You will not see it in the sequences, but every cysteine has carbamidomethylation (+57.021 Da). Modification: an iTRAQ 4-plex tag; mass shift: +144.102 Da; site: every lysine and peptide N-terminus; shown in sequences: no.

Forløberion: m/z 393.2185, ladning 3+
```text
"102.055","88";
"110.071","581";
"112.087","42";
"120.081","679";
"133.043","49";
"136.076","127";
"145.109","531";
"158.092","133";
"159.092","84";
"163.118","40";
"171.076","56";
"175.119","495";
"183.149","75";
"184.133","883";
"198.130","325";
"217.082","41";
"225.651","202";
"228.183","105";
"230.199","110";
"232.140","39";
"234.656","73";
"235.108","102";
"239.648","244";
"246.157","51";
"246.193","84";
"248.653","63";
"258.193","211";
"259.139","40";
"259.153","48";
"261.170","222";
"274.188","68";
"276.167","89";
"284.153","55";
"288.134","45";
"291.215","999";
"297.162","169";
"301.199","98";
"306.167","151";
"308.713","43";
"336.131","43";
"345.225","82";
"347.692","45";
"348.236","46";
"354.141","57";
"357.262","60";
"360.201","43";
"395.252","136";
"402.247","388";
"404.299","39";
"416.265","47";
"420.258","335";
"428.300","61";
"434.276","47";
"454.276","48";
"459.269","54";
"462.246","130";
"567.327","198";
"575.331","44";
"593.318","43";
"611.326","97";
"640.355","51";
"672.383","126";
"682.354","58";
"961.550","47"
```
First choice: IHTDFEK (prob. 99%)
PTMs: only the fixed ones | Molecular formula: C48[13C]6H84N12[15N]2O15 | Organism: Mus musculus | Order taken from the database: none
Annotated peaks: [(102.055, "Imm-E"), (110.071, "Imm-H"), (120.081, "Imm-F"), (145.109, "intact tag"), (198.130, "b2^2+"), (217.082, "TD internal"), (230.199, "a1"), (239.648, "b3-H2O^2+"), (248.653, "b3^2+"), (258.193, "b1"), (274.188, "y1-NH3"), (291.215, "y1"), (297.162, "b4-H2O^2+"), (306.167, "b4^2+"), (336.131, "HTD-H2O internal"), (354.141, "HTD internal"), (395.252, "b2"), (402.247, "y2-H2O"), (420.258, "y2"), (567.327, "y3"), (593.318, "b4-H2O"), (611.326, "b4"), (682.354, "y4")]

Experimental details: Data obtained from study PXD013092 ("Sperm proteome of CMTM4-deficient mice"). Species: Mus musculus. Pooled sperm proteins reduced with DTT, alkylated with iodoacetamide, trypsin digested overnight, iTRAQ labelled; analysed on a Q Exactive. Experimental condition: material: sperm; itraq mix: Cmtm4 knockout and wild type. Digest: trypsin. MS instrument: Q Exactive.